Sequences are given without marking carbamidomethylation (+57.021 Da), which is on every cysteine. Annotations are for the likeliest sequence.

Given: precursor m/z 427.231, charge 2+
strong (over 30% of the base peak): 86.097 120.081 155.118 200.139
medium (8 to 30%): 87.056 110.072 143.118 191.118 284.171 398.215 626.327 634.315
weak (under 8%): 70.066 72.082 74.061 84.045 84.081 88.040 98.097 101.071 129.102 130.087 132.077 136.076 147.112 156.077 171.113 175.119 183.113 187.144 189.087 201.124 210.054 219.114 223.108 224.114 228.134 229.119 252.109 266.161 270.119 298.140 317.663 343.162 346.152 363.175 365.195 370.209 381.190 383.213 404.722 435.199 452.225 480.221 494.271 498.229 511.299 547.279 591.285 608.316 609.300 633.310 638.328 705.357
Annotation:
147.112 → y1 +K
284.171 → y2 +H
511.299 → y4 +NI
626.327 → y5 +D
370.209 → y6 2+ +L
228.134 → b2 +NL
343.162 → b3 +D
129.102 → y1-H2O
130.087 → y1-NH3
266.161 → y2-H2O
494.271 → y4-NH3
608.316 → y5-H2O
609.300 → y5-NH3
87.056 → a1
200.139 → a2
201.124 → internal LD-CO
229.119 → internal LD
365.195 → internal NIH
480.221 → internal DNIH
84.081 → imm K-NH3
86.097 → imm L/I
88.040 → imm D
110.072 → imm H
Best match: NLDNIHK
Assignment confidence: 0.95
Could also be: -
Modified residues: none
Formula: C36H60N12O12
Monoisotopic mass: 852.4454 Da
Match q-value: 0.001
From protein: Innexin-12 (inx-12, O01634)
Location: 262-268
Protein's organism: Caenorhabditis elegans
Measured neutral mass: 852.447 Da
Residues the ladder does not order: N4-I5

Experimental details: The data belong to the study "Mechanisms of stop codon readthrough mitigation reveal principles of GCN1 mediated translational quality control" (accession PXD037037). The study's record names Caenorhabditis elegans and Homo sapiens. Protease used: trypsin. Instrument: Q Exactive HF; fragmentation: HCD.